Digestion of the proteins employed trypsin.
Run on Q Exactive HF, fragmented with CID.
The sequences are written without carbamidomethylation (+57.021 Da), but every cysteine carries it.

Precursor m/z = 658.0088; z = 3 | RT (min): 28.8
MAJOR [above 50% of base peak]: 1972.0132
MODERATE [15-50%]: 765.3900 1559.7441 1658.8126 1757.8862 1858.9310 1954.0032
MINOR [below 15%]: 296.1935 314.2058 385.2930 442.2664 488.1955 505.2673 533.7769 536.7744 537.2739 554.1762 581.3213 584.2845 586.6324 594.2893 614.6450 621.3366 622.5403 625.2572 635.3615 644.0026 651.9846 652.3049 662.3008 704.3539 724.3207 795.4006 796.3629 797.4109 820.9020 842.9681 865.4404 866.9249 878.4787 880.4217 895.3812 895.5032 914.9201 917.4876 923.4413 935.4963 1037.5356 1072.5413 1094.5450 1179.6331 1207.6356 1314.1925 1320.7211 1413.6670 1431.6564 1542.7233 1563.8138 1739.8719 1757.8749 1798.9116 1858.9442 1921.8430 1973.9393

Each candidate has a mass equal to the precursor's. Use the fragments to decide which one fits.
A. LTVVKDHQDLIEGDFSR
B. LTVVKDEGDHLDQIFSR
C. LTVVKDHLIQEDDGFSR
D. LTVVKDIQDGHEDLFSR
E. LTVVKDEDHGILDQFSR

The answer is LTVVKDEDHGILDQFSR, option E. The counts of b and y ions that match are 7 for A, 12 for B, 7 for C, 7 for D and 19 for E.

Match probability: 99%
Peak identities: 1972.0132 (precursor); 1757.8862 (y15); 1559.7441 (y13); 1658.8126 (y14); 765.3900 (y6); 1858.9310 (y16); 1072.5413 (y9); 935.4963 (y8); 652.3049 (y5); 1207.6356 (b11); 1094.5450 (b10); 537.2739 (y4); 586.6324 (y15^3); 1037.5356 (b9); 1431.6564 (y12); 878.4787 (y7); 536.7744 (y9^2); 488.1955 (internal KDED); 1320.7211 (b12); 1179.6331 (a11); 1739.8719 (y15-H2O); 594.2893 (y10^2); 1563.8138 (b14); 314.2058 (b3); 1542.7233 (y13-NH3); 296.1935 (b3-H2O); 1413.6670 (y12-H2O); 442.2664 (internal VVKD); 917.4876 (y8-H2O); 820.9020 (y14-H2O^2)